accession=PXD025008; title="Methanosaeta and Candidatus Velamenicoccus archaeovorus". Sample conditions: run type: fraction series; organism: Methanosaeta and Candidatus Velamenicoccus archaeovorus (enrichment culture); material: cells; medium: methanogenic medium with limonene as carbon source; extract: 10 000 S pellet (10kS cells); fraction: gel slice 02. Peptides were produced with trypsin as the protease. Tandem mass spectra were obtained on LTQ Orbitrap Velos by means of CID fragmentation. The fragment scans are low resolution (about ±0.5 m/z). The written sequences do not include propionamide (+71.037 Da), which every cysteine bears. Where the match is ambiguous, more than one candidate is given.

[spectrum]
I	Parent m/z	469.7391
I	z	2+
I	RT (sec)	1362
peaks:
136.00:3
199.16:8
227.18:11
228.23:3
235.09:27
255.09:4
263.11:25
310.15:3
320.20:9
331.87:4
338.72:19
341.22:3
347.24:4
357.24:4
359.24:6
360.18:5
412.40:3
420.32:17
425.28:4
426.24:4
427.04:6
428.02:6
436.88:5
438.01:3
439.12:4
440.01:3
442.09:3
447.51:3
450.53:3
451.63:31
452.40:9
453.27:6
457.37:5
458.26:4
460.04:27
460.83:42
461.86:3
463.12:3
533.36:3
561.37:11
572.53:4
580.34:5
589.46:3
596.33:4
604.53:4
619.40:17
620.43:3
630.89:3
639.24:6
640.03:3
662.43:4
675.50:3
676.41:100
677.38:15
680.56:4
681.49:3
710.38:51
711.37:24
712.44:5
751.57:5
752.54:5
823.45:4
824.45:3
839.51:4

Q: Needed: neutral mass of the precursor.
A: Using (m/z − 1.00728) × 2, the mass is 937.464 Da.

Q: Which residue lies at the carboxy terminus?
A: Arginine, symbol R.

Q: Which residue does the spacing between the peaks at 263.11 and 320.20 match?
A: The distance between the peaks is 57.09, which fits the residue mass of glycine (G), 57.02.

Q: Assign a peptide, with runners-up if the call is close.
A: VYGPYPSR
Est. probability: 0.98

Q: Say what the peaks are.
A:
676.41: y6
460.83: parent-H2O^2
235.09: a2
263.11: b2
338.72: y6^2
619.40: y5
420.32: y7^2
677.38: b6
320.20: b3
359.24: y3
580.34: b5
839.51: y7
341.22: y3-H2O
620.43: y5 M+1

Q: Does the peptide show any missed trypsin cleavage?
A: Missed cleavages: none.

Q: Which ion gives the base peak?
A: What appears at m/z 676.41 is y6, namely the last 6 residues (GPYPSR), charge 1+.